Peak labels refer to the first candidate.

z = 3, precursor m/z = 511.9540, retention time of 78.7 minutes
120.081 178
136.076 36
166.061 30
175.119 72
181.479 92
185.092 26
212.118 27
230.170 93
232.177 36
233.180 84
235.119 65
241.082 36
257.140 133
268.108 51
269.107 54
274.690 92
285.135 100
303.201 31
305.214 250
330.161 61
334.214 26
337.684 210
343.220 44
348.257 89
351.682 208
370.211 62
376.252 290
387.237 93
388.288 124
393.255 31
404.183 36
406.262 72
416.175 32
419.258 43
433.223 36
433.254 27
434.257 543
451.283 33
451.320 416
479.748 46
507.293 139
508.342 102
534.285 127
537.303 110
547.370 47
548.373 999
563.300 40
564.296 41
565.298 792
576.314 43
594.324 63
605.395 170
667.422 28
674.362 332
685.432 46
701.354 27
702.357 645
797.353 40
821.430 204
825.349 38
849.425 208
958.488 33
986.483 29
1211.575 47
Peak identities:
y2 548.373
b2 565.298
b3 702.357
b1 434.257
y1 451.320
a3 674.362
whole tag 305.214
b4 849.425
b3²⁺ 351.682
a4 821.430
imm. F 120.081
internal HF-CO 257.140
a2 537.303
internal HF 285.135
y2²⁺ 274.690
a1 406.262
internal HP 235.119
internal MH 269.107
y3 685.432
y3²⁺ 343.220
a5 958.488
internal MHF 416.175
b5 986.483
y3-H2O 667.422
Suggested sequence: [+304.2071]-EMHFHPK[+304.2071]
Match probability: 99%
Other contenders: none
Formula: C58[13C]14H110N14[15N]4O16S | Mass error: -1.1 ppm | Share of listed intensity explained: 67% | Stretches of unproven order: none

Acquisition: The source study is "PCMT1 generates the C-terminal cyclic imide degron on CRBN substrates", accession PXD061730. The study covers Homo sapiens and Mus musculus. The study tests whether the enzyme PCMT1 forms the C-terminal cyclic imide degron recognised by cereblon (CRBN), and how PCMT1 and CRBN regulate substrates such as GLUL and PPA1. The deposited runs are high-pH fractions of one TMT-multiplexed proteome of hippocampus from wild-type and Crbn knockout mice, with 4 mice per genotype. The sample: run type: fraction series; material: hippocampus; tmt channels: wild type and Crbn knockout mice (4 each); fraction: 14. Proteins were digested with trypsin. The mass spectrometer used was Orbitrap Eclipse, with HCD as the fragmentation method.